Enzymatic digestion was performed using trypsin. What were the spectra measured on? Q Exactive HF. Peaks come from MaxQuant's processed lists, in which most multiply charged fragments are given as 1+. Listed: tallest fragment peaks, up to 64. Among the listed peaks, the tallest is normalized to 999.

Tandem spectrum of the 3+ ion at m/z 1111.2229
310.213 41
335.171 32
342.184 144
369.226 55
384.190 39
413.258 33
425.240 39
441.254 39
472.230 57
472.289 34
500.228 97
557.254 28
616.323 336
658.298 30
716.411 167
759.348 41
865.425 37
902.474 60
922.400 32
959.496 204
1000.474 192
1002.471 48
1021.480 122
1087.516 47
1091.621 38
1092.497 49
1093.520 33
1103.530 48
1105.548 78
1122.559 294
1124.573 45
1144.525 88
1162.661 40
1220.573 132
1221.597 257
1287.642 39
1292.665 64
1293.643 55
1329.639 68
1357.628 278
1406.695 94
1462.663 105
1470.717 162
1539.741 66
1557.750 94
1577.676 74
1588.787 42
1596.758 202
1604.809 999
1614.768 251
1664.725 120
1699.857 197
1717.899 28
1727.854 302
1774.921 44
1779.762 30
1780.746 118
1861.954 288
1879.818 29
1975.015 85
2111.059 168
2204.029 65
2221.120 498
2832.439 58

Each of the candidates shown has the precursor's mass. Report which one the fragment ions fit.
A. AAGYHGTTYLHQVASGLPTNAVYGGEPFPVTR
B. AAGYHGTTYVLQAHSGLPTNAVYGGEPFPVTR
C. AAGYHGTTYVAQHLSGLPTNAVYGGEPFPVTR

C, peptide AAGYHGTTYVAQHLSGLPTNAVYGGEPFPVTR. Matched fragment ions of the b and y series: 23 for A, 24 for B and 27 for C.

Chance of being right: 99%
Matched peaks: 1604.809 y15 | 1727.854 b17 | 1122.559 y10 | 1861.954 y18 | 1357.628 b13 | 1614.768 b16 | 959.496 y9 | 1596.758 b16-H2O | 1699.857 a17 | 2111.059 b21 | 716.411 y6 | 1470.717 b14 | 342.184 int(PFP) | 1220.573 b12 | 1021.480 b10 | 500.228 b5 | 1557.750 b15 | 1406.695 y13 | 1975.015 y19 | 1105.548 b22(2+) | 1329.639 a13 | 1539.741 b15-H2O | 1292.665 y12 | 902.474 y8 | 2832.439 y27 | 472.230 a5 | 1774.921 y17 | 759.348 b8 | 384.190 int(PTNA) | 441.254 int(PFPV) | 472.289 y4 | 922.400 b9 | 658.298 b7 | 1717.899 y16 | 557.254 b6